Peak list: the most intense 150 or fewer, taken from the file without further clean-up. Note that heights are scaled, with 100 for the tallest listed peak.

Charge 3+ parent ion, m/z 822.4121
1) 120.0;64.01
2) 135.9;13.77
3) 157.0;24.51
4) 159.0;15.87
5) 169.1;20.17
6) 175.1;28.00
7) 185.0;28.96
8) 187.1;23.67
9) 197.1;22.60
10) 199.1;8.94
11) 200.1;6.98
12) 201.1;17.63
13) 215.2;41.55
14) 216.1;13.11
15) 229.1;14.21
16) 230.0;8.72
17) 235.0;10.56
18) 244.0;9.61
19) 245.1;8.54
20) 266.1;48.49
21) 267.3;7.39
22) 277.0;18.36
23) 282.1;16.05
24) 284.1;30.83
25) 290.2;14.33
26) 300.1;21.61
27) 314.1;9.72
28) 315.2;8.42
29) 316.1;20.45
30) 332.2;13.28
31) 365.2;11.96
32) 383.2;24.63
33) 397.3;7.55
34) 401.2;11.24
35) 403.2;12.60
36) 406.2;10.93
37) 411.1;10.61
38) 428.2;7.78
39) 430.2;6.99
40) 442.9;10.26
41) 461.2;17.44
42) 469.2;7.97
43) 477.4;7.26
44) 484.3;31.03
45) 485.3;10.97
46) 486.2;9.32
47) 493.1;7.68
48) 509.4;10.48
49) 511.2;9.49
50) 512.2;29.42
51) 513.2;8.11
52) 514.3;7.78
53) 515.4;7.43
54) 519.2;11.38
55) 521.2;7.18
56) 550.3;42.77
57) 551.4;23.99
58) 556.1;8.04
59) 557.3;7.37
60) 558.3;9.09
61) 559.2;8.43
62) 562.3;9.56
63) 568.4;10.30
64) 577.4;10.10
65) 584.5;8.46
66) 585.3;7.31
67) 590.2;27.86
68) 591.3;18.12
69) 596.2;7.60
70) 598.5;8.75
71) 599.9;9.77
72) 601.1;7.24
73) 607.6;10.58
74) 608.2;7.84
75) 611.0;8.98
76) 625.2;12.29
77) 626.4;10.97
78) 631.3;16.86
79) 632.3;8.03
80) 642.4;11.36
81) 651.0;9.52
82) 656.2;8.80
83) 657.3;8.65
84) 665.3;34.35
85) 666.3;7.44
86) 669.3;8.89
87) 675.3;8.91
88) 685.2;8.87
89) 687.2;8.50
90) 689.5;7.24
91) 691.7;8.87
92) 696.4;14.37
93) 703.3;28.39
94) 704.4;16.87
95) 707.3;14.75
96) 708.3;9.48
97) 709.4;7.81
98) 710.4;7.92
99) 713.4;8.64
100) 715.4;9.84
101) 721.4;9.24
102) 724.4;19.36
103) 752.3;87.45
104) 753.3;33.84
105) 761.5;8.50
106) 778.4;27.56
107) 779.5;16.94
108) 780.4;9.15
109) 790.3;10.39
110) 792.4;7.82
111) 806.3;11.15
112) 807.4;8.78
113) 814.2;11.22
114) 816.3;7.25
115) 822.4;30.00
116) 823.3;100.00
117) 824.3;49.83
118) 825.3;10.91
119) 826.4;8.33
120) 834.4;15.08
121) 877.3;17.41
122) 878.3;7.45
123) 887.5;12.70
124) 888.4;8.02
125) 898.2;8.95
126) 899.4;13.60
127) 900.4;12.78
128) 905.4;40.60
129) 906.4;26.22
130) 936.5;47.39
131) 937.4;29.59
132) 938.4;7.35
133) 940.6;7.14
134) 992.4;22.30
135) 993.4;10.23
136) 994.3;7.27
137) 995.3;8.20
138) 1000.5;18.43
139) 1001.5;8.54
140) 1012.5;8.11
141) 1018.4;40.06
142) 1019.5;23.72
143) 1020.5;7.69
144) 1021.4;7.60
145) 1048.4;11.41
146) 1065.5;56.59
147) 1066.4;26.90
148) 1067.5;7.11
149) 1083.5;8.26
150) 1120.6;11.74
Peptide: ADIGEVAGDAIVSFQDVFFTTPR(+10.01)
Confidence in the match: 0.99
PTMs: a heavy SILAC label on R23
Chemical formula: C105[13C]6H167N23[15N]4O36
Share of listed intensity explained: 18%
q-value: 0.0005
From protein: FACT complex subunit POB3 (POB3, Q04636)
Species: Saccharomyces cerevisiae
Ions assigned: imm F 120.0; y1 185.0; b2 187.1; y2 282.1; b3 300.1; y3 383.2; y7-H2O^2+ 430.2; y4 484.3; y4 iso1 485.3; b13^2+ 599.9; y5 631.3; y5 iso1 632.3; b7 656.2; b8 713.4; y6 778.4; y6 iso1 779.5; y7 or y15^2+ 877.3; b10 899.4; y16^2+ 905.4; y8 992.4; y8 iso1 993.4; b11 1012.5; y9 1120.6

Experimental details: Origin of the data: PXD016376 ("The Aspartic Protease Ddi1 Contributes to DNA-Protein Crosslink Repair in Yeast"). Organism(s): Saccharomyces cerevisiae. Chromatin pellets in 8 M urea, reduced/alkylated, Benzonase plus LysC then trypsin digestion, C18 desalting; 50 cm C18 nano-LC (nLC1000) on Orbitrap Fusion, HCD/EThcD fragmentation, ion-trap MS/MS, SILAC quantification. Experimental condition: material: chromatin fraction. The proteins were cleaved with trypsin. Spectra from Orbitrap Fusion, fragmentation method HCD. Fragment masses are of low resolution, good to about 0.5 m/z.